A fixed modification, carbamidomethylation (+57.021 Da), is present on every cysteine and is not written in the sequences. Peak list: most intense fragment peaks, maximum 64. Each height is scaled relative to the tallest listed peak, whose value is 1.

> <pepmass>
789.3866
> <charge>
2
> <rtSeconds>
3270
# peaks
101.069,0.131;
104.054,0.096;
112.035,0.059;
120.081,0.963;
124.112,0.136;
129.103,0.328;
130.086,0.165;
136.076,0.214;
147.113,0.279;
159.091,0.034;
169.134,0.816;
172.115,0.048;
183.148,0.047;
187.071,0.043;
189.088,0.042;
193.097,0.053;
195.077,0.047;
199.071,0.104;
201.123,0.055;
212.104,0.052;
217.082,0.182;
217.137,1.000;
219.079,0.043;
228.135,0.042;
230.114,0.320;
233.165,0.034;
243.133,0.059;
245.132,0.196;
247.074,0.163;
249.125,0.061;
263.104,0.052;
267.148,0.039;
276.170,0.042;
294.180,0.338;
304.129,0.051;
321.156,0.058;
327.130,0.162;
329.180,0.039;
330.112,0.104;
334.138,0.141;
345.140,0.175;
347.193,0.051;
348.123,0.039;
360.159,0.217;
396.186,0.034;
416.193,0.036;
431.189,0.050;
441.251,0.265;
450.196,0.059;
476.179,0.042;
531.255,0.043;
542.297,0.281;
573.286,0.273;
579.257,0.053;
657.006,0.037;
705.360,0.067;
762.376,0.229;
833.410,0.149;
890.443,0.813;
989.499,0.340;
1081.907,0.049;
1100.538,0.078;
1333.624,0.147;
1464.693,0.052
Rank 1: IMDTQVGAGYTFFK
Match confidence: very strong, 99%
Precursor error: -0.6 ppm; Explained intensity: 76%; Backbone bonds with an ion: 12 of 13; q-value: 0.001; Cleavage: one end was not made by the enzyme
Peak assignments: immonium Q 101.069; immonium M 104.054; immonium F 120.081; y1-H2O 129.103; y1-NH3 130.086; immonium Y 136.076; y1 147.113; internal DT-CO 189.088; internal DT-H2O 199.071; internal TQ-H2O 212.104; internal DT 217.082; a2 217.137; internal MD-CO 219.079; internal QV 228.135; internal TQ 230.114; b2 245.132; internal MD 247.074; internal TF 249.125; y2-H2O 276.170; y2 294.180; internal DTQ-H2O 327.130; internal TQV 329.180; internal MDT-H2O 330.112; internal DTQ 345.140; internal MDT 348.123; b3 360.159; y3 441.251; internal MDTQ 476.179; y4 542.297; y5 705.360; y6 762.376; y7 833.410; y8 890.443; y9 989.499; y10-NH3 1100.538; y12 1333.624; y13 1464.693

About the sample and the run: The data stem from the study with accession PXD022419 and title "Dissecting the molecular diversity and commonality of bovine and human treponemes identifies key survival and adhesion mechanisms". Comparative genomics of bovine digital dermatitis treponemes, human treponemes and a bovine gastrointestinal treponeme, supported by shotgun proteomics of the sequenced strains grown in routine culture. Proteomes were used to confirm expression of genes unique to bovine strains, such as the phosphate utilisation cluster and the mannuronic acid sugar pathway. Sample details: organism: Treponema pedis; material: cell pellet. Digestion of the proteins employed trypsin. MS/MS acquired on Q Exactive.